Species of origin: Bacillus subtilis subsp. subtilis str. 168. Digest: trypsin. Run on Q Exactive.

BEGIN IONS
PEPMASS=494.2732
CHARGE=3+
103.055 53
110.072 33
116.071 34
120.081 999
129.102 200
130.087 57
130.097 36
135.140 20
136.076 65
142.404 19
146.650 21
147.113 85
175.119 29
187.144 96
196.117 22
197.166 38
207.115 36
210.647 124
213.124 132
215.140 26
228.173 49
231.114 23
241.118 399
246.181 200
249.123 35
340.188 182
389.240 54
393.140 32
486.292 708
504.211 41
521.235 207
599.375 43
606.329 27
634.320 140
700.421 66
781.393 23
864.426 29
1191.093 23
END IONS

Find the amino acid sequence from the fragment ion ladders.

The precursor at m/z 494.2732 with charge 3+ has a neutral mass of 1479.798 Da.

y series from the C-terminal end, starting value H2O + H+ (19.018):
y1 147.113: +128.095 = K
y2 246.181: +99.068 = V
y3 389.240: +143.059 = E(+14.02)
y4 486.292: +97.052 = P
y5 599.375: +113.083 = L/I
y6 700.421: +101.046 = T
Final y -> MH+: 780.38 = a gap, left open

The b ladder begins at 1.007 (a proton) and is read from the N-terminus:
b(n) 521.235: +520.228 = a gap, left open
b(n) 634.320: +113.085 = L/I
b(n) 781.393: +147.073 = F

Reading, N- to C-terminus: <gap 520.228>LFTLPE[+14.0157]VK (unresolved stretches are given as masses). I and L are not distinguished.

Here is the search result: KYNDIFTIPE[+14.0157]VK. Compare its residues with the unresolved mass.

The gap of 520.228 is KYND, calculated 520.228.
Its calculated mass is 1479.797 Da, and the precursor gives 1479.798.

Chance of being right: 90%
What each peak is: 147.113 y_1, 246.181 y_2, 389.240 y_3, 486.292 y_4, 599.375 y_5, 700.421 y_6, 521.235 b_4, 634.320 b_5, 781.393 b_6, 129.102 y_1-H2O, 130.087 y_1-NH3, 228.173 y_2-H2O, 504.211 b_4-NH3, 864.426 b_7-H2O, 606.329 a_5, 187.144 int. TI-CO, 213.124 int. PE[+14.0157]-CO, 215.140 int. TI, 231.114 int. FT-H2O, 241.118 int. PE[+14.0157], 249.123 int. FT, 340.188 int. PE[+14.0157]V, 393.140 int. YND, 120.081 immonium F, 136.076 immonium Y